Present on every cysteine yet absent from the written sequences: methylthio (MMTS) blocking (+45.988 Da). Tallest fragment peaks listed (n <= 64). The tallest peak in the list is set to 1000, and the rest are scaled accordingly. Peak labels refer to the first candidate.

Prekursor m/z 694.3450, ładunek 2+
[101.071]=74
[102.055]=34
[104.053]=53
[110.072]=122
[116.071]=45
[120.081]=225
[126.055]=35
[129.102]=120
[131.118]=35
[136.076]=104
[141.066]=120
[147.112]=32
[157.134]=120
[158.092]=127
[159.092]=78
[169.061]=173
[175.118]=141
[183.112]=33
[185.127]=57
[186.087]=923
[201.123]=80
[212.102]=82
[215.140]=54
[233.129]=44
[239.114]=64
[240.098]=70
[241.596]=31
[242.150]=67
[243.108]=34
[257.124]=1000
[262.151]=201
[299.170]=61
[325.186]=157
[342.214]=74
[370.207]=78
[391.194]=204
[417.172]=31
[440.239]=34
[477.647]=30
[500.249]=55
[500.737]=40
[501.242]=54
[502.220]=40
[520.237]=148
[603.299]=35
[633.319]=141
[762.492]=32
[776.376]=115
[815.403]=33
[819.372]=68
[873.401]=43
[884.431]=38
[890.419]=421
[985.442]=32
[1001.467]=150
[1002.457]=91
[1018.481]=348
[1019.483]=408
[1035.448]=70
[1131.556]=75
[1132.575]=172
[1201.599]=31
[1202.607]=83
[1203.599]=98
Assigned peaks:
175.118 → y1
262.151 → y2
391.194 → y3
520.237 → y4
633.319 → y5
776.376 → y6
890.419 → y7
1018.481 → y8
1131.556 → y9
1202.607 → y10
186.087 → b2
257.124 → b3
370.207 → b4
502.220 → y4-H2O
873.401 → y7-NH3
1001.467 → y8-NH3
500.737 → y8-H2O²⁺
169.061 → b2-NH3
239.114 → b3-H2O
240.098 → b3-NH3
158.092 → a2
342.214 → a4
157.134 → internal AL-CO
185.127 → internal AL
242.150 → internal LQ
243.108 → internal QN
299.170 → internal NAL
101.071 → Imm-Q
102.055 → Imm-E
1019.483 → y8 isotope
Candidate: ANALQNE[Methyl]LEESR
Reliability: very likely, 90%
Monoisotopic mass: 1386.6739 Da | Error: +1.1 ppm | Cleavages seen: 10 of 11 | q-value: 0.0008 | Protein match: Myosin heavy chain, muscle-like (LOC103512418, A0A3Q0IZQ4) | Protein positions: 945-956 | Order taken from the database: A1-N2

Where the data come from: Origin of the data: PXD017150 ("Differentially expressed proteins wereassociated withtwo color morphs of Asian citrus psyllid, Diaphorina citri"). Species of origin: Diaphorina citri. Enzyme: trypsin. Instrument = Q Exactive.